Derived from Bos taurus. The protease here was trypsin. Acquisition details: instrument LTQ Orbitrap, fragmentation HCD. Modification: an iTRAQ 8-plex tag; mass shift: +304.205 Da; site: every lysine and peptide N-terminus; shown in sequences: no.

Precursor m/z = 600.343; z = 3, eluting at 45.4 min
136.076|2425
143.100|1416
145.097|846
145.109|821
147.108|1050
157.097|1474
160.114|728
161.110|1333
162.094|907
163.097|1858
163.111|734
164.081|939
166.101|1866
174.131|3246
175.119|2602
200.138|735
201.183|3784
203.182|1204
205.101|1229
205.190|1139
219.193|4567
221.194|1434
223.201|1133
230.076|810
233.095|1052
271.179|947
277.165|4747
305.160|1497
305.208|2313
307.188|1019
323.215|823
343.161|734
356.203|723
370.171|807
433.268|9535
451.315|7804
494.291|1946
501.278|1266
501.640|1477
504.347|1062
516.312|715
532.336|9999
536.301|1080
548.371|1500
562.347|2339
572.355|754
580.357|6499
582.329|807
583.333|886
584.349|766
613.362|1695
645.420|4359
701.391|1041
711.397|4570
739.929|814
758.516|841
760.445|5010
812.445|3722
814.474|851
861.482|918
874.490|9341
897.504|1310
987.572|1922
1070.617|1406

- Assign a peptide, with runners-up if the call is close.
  {"QVLDNLTMEK": "confident, 99%"}

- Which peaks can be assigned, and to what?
  b2+ 532.34, b1+ 433.27, b5+ 874.49, y1+ 451.32, y2+ 580.36, b4+ 760.45, y3+ 711.40, b3+ 645.42, y4+ 812.45, y2-H2O+ 562.35, tag ion 305.21, b6+ 987.57, b7-H2O+ 1070.62, TM-CO internal 205.10, a2+ 504.35, TM internal 233.10, DN internal 230.08, LDN internal 343.16, y3++ 356.20

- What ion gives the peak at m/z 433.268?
  Peak m/z 433.268 -> b1+: the first residue (Q), charge 1+.